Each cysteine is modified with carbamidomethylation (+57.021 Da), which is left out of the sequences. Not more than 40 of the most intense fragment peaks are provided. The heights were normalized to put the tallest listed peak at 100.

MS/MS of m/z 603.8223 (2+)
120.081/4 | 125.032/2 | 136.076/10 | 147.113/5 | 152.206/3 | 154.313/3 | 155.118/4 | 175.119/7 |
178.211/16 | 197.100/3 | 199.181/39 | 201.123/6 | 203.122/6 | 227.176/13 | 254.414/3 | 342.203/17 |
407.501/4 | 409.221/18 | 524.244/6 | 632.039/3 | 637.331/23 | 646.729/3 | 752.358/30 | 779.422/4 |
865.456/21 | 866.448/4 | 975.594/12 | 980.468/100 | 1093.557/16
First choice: LLDLDIDYAR
How sure: 99%
Next best: none found
Mods: none
Calculated mass: 1205.6292 Da
Explained intensity: 73%
Bonds covered: 8 of 9
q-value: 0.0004
Observed mass: 1205.630 Da
Order not fixed by the main ion series: Y8-A9
Interpreted peaks: 136.076 [imm Y], 175.119 [y1], 199.181 [a2], 227.176 [b2], 342.203 [b3], 409.221 [y3], 524.244 [y4], 637.331 [y5], 752.358 [y6], 980.468 [y8], 1093.557 [y9]

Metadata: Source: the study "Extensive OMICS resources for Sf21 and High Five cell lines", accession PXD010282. The study covers Spodoptera frugiperda and Trichoplusia ni. Sample conditions: strain: High Five; material: cells; extract: tryptic peptides, high pH reversed-phase prefractionated; method: MaxQuant Andromeda peak list, HCD FTMS. The proteins had been digested by trypsin. The software merged each recognised isotope cluster into one peak at charge 1.